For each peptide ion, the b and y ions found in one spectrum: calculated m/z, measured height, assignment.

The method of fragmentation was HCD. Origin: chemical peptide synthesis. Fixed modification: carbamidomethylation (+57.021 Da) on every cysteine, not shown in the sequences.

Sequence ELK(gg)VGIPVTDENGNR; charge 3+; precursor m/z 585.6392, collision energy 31
[
175.119  8 y1
243.134  7 b2
289.162  2 y2
346.183  6 y3
352.652  2 y6++
403.175  2 y7++
426.253  6 b7++
460.226  12 y4
485.272  8 b3
501.236  53 y9++
589.269  23 y5
641.362  3 b5
704.296  28 y6
754.446  17 b6
805.344  100 y7
813.434  2 y14++
904.412  21 y8
1001.465  27 y9
]

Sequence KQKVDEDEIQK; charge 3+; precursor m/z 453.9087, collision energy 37
[
147.113  87 y1
257.161  100 b2
275.171  59 y2
300.179  9 b5++
364.701  3 b6++
385.256  12 b3
388.255  41 y3
422.214  31 b7++
484.324  12 b4
486.735  19 b8++
517.298  28 y4
543.277  6 b9++
552.283  6 y9++
607.307  12 b10++
632.325  37 y5
728.394  12 b6
761.368  19 y6
843.421  12 b7
876.395  25 y7
972.463  41 b8
975.463  16 y8
1085.547  6 b9
]

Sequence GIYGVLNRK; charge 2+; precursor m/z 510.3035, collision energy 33
[
147.113  100 y1
171.113  69 b2
265.674  15 y4++
303.214  23 y2
315.208  15 y5++
334.176  15 b3
343.719  31 y6++
391.198  15 b4
417.257  69 y3
425.251  15 y7++
]

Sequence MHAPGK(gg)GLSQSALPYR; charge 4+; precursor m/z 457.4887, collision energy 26
[
175.119  6 y1
218.121  19 y3++
269.107  11 b2
274.663  2 y4++
338.182  5 y2
340.144  13 b3
368.682  2 b6++
397.192  2 b7++
403.533  1 b11+++
435.235  100 y3
453.734  4 b8++
497.250  2 b9++
548.319  25 y4
561.280  6 b10++
604.796  14 b11++
619.356  6 y5
640.314  21 b12++
706.388  7 y6
736.356  1 b6
906.461  2 b8
993.493  2 b9
]

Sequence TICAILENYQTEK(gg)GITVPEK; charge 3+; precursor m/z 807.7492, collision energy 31
[
147.113  8 y1
215.139  24 b2
276.155  3 y2
373.208  100 y3
375.170  16 b3
446.207  14 b4
472.277  8 y4
559.291  5 b5
573.324  15 y5
608.333  3 y10++
686.408  3 y6
743.430  17 y7
753.894  4 y12++
801.417  2 b7
810.915  5 y13++
875.436  7 y14++
931.978  16 y15++
985.568  9 y8
988.520  5 y16++
1024.039  5 y17++
1025.020  2 b17++
1104.054  6 y18++
1114.610  7 y9
1215.658  11 y10
1343.717  6 y11
1620.823  2 y13
1749.865  2 y14
]

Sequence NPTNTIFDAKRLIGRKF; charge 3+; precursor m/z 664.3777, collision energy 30
[
166.086  34 y1
212.103  34 b2
313.151  11 b3
427.194  3 b4
445.290  5 y7++
509.338  3 y8++
528.241  4 b5
544.856  37 y9++
602.370  13 y10++
629.831  4 b11++
675.904  84 y11++
732.446  50 y12++
782.970  62 y13++
839.991  100 y14++
890.515  78 y15++
939.041  9 y16++
]

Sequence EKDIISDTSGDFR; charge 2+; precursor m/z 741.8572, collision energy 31
[
175.119  10 y1
258.145  11 b2
322.187  73 y2
373.172  34 b3
437.214  2 y3
486.256  17 b4
494.236  3 y4
581.268  3 y5
599.340  8 b5
677.336  6 y12++
682.315  31 y6
686.372  1 b6
797.342  18 y7
801.399  2 b7
884.374  100 y8
902.447  1 b8
997.458  69 y9
1110.543  19 y10
1161.527  6 b11
1225.570  35 y11
]

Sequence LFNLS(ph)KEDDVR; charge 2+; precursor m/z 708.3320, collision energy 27
[
175.119  7 y1
261.160  6 b2
274.187  100 y2
375.203  15 b3
389.214  4 y3
578.256  20 y9++
633.284  7 y5
651.790  8 y10++
761.379  8 y6
928.377  11 y7
1027.450  4 b8
1142.477  33 b9
1155.504  7 y9
]

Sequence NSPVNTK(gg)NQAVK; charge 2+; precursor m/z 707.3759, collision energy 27
[
147.113  6 y1
202.082  6 b2
246.181  3 y2
299.135  3 b3
317.218  2 y3
398.203  2 b4
445.277  2 y4
508.778  3 y8++
512.246  1 b5
559.320  4 y5
606.838  100 y10++
613.294  1 b6
650.354  15 y11++
801.458  6 y6
855.432  2 b7
902.505  9 y7
1016.548  21 y8
1097.533  1 b9
1115.617  4 y9
1212.670  14 y10
1267.639  2 b11
]

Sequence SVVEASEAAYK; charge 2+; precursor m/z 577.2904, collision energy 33
[
147.113  13 y1
187.108  100 b2
286.176  18 b3
310.176  27 y2
381.213  22 y3
415.219  5 b4
452.250  27 y4
484.240  2 y9++
581.293  10 y5
668.325  42 y6
739.362  99 y7
868.405  96 y8
967.473  87 y9
]

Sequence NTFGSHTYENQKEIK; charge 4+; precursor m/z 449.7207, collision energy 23
[
147.113  4 y1
216.098  13 b2
260.197  17 y2
380.222  3 y6++
430.554  5 y10+++
459.565  5 y11+++
478.572  90 y12+++
507.220  3 b5
517.334  3 y4
526.275  6 y8++
527.595  100 y13+++
550.590  3 b14+++
561.278  19 y14+++
576.798  9 y9++
688.844  2 y11++
717.355  15 y12++
790.889  2 y13++
]

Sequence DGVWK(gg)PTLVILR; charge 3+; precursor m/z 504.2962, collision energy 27
[
173.056  14 b2
175.119  14 y1
201.147  5 y3++
272.124  30 b3
288.203  19 y2
401.287  75 y3
406.274  28 y7++
458.203  15 b4
500.355  80 y4
527.343  30 y8++
613.440  42 y5
620.382  60 y9++
700.341  28 b5
714.487  26 y6
811.540  100 y7
898.442  13 b7
1011.526  14 b8
]

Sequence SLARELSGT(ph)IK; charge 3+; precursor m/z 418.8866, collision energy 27
[
147.113  39 y1
201.123  43 b2
260.197  22 y2
279.156  4 b5++
293.136  3 y5++
428.262  5 b4
492.250  4 y8++
498.232  8 y4
527.768  100 y9++
557.304  31 b5
584.310  14 y10++
585.264  27 y5
670.388  9 b6
]